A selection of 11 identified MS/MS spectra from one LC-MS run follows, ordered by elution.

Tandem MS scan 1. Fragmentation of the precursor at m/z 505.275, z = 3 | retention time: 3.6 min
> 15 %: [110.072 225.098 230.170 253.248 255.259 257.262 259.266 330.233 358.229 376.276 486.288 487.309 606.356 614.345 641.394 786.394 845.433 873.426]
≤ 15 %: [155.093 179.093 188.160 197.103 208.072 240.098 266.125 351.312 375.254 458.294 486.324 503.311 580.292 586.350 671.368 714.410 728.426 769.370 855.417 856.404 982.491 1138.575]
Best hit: [TMT6plex]-QQQGDSHQK[TMT6plex]
Confidence: 99%
What each peak is: immonium H (110.072), b5 (786.394), y1 (376.276), tag ion (230.170), b2 (486.288), b1 (358.229), y2-NH3 (487.309), y3 (641.394), b6 (873.426), internal SH (225.098), a1 (330.233), a6 (845.433), b3 (614.345), y4 (728.426), internal SH-CO (197.103), y2-H2O (486.324), b4 (671.368), b5-NH3 (769.370), b6-H2O (855.417), a2 (458.294), b6-NH3 (856.404), internal HQ (266.125), a3 (586.350), y8-H2O (1138.575)

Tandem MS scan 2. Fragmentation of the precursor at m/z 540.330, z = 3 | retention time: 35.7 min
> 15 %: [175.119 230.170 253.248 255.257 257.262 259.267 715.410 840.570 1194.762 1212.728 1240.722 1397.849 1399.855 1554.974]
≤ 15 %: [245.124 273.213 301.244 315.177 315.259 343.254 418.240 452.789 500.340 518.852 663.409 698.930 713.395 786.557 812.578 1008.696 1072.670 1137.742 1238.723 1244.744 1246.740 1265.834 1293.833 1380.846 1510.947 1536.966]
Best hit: [TMT6plex]-LGM[Oxidation]K[TMT6plex]PVTGVSR
Confidence: 90%
What each peak is: tag ion (230.170), b8-CH4SO (1194.762), y7 (715.410), y10-CH4SO (1212.728), b4-CH4SO (840.570), y1 (175.119), a1 (315.259), b1 (343.254), y2-NH3 (245.124), y8 (1072.670), y4 (418.240), b7-CH4SO (1137.742), b9-CH4SO (1293.833), b4^2+ (452.789)

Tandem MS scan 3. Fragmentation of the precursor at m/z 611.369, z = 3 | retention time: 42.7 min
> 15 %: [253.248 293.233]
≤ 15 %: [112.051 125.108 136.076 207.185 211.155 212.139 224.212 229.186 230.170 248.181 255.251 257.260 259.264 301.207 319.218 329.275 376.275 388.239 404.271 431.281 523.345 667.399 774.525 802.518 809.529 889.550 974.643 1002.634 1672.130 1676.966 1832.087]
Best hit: [TMT6plex]-K[TMT6plex]SQSLYGSFK[TMT6plex]
Confidence: 90%
What each peak is: tag ion (230.170), b4 (889.550), a5 (974.643), b3 (802.518), precursor (1832.087), y1 (376.275), b5 (1002.634), a3 (774.525), y4 (667.399), y2 (523.345), immonium Y (136.076)

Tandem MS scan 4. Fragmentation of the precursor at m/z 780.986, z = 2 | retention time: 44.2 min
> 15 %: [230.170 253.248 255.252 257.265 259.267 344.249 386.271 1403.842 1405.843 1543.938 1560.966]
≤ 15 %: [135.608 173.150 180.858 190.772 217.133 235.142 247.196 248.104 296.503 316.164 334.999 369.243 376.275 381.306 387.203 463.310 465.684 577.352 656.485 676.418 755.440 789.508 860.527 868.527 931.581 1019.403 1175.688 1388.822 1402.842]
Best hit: [TMT6plex]-RPFAAIVGGSK[TMT6plex]
Confidence: 90%
What each peak is: precursor (1560.966), tag ion (230.170), b1 (386.271), y4 (577.352), y10 (1175.688), b5-NH3 (755.440), b6-NH3 (868.527), y8 (931.581), y5 (676.418), y7 (860.527), y6 (789.508), y2 (463.310), y1 (376.275)

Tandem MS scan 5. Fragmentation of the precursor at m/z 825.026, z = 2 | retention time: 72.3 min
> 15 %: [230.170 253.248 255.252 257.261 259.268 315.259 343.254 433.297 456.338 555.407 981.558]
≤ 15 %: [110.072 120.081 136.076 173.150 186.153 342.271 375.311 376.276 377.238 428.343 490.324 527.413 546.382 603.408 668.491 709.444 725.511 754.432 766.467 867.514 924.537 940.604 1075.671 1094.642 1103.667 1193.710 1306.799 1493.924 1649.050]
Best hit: [TMT6plex]-ILVLGGTGYLGK[TMT6plex]
Confidence: 99%
What each peak is: tag ion (230.170), b2 (456.338), b1 (343.254), b3 (555.407), a1 (315.259), y2 (433.297), y8 (981.558), y1 (376.276), y9 (1094.642), y3 (546.382), b4 (668.491), y5 (766.467), precursor (1649.050), a3 (527.413), a2 (428.343), immonium Y (136.076), y7 (924.537), y10 (1193.710), b5 (725.511), y6 (867.514), y4 (709.444), b9 (1103.667), y11 (1306.799), b8 (940.604), a9 (1075.671)

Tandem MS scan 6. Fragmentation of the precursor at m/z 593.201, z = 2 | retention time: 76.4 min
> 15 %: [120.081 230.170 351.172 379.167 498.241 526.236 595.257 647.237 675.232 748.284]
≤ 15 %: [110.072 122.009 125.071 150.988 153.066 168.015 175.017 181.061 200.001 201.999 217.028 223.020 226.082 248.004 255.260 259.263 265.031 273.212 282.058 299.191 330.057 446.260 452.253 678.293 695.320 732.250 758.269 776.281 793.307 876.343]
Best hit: [+229.1629]-C[+45.9877]FC[+45.9877]TQNC[+45.9877]
Confidence: 90%
What each peak is: b1 (379.167), b2 (526.236), a2 (498.241), b3 (675.232), tag ion (230.170), a3 (647.237), a1 (351.172), immonium F (120.081), a4 (748.284), b4-H2O (758.269), y2-NH3 (265.031), b4 (776.281), y1 (168.015), y2 (282.058)

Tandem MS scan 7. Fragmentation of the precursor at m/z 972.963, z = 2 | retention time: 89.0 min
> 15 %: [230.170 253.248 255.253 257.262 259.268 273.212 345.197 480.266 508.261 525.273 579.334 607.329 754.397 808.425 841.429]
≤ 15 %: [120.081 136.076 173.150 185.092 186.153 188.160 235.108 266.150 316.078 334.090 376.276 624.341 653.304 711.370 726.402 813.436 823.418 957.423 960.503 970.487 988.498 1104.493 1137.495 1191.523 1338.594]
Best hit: [+229.1629]-DYVFSFC[+45.9877]PSVC[+45.9877]K[+229.1629]
Confidence: 90%
What each peak is: b1 (345.197), b2 (508.261), tag ion (230.170), b3 (607.329), a2 (480.266), y5 (808.425), b4 (754.397), y2 (525.273), a3 (579.334), b5 (841.429), y1 (376.276), b5-H2O (823.418), a4 (726.402), a6 (960.503), y6 (957.423), b6 (988.498), b6-H2O (970.487), immonium F (120.081), y3 (624.341), b7 (1137.495), y8 (1191.523), a5 (813.436), y7 (1104.493), y9 (1338.594), y4 (711.370), internal C[+45.9877]PS-H2O (316.078), internal FS (235.108), immonium Y (136.076), internal PS (185.092), internal C[+45.9877]PS (334.090)

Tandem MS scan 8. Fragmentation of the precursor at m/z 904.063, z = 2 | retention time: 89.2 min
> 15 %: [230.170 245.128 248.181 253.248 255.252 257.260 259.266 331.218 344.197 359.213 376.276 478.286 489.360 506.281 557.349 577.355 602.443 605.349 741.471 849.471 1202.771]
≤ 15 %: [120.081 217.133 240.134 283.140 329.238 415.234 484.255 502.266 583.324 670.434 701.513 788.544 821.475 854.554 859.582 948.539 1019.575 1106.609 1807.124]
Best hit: [TMT6plex]-EFVPFVASVLIK[TMT6plex]
Confidence: 99%
What each peak is: b2 (506.281), b1 (359.213), tag ion (230.170), b3 (605.349), y1 (376.276), a2 (478.286), a3 (577.355), y2 (489.360), y3 (602.443), b5 (849.471), internal PF (245.128), y9 (1202.771), a1 (331.218), internal FVP (344.197), internal PFVA (415.234), b6 (948.539), y6 (859.582), y5 (788.544), internal PF-CO (217.133), y4 (701.513), internal PFVAS (502.266), immonium F (120.081), precursor (1807.124), a5 (821.475), b7 (1019.575), b8 (1106.609)

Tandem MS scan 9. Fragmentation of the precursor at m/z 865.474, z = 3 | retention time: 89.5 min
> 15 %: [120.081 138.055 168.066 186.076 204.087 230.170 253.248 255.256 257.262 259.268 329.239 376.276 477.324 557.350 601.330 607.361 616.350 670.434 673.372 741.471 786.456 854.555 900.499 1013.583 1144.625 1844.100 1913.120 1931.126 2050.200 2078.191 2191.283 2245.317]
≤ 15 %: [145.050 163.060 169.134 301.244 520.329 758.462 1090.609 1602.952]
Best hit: [TMT6plex]-AWGGISSLQFDLPVTWSSGK[TMT6plex]
Confidence: 90%
What each peak is: tag ion (230.170), y1 (376.276), immonium F (120.081), y4 (607.361), b4 (601.330), y3 (520.329), y8 (1090.609)

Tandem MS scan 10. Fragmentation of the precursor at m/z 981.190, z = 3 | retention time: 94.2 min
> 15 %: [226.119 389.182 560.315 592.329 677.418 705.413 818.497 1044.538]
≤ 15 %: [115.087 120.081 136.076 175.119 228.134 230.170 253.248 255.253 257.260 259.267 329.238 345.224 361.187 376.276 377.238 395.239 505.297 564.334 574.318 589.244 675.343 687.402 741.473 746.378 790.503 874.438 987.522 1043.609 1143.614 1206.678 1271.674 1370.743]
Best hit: [TMT6plex]-FGASLIPQYMSFVQVGLQADSQAVR
Confidence: 99%
What each peak is: b6 (818.497), b5 (705.413), internal PQ (226.119), b4 (592.329), y10 (1044.538), y5 (560.315), a5 (677.418), internal PQY (389.182), tag ion (230.170), y1 (175.119), y11 (1143.614), b5-H2O (687.402), a6 (790.503), immonium Y (136.076), b9 (1206.678), immonium F (120.081), y8 (874.438), b3 (505.297), y7 (746.378), b8 (1043.609), y9 (987.522), y6 (675.343), b4-H2O (574.318), y12 (1271.674), internal VQ (228.134), y13 (1370.743), a4 (564.334), y3 (345.224), b1 (377.238)

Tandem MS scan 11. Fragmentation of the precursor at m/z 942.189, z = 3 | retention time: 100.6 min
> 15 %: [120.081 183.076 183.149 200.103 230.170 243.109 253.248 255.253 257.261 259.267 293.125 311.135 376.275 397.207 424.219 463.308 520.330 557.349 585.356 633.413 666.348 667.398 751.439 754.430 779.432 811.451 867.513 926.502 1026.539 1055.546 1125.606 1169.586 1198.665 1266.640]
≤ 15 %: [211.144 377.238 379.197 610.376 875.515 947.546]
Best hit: [TMT6plex]-FTMGLFENPLADLSLANQLGSK[TMT6plex]
Confidence: 99%
What each peak is: b5 (779.432), b8 (1169.586), tag ion (230.170), y3 (520.330), y2 (463.308), immonium F (120.081), b7 (1055.546), b6 (926.502), y1 (376.275), b4 (666.348), internal PLAD (397.207), y4 (633.413), a5 (751.439), b9 (1266.640), y6 (875.515), b1 (377.238)

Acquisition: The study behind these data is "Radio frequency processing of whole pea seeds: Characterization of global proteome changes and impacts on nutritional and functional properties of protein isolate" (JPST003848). Material from Lathyrus oleraceus subsp. oleraceus was analysed. The sample: material: seed protein isolate. Digestion protease: trypsin. The instrument was Q Exactive.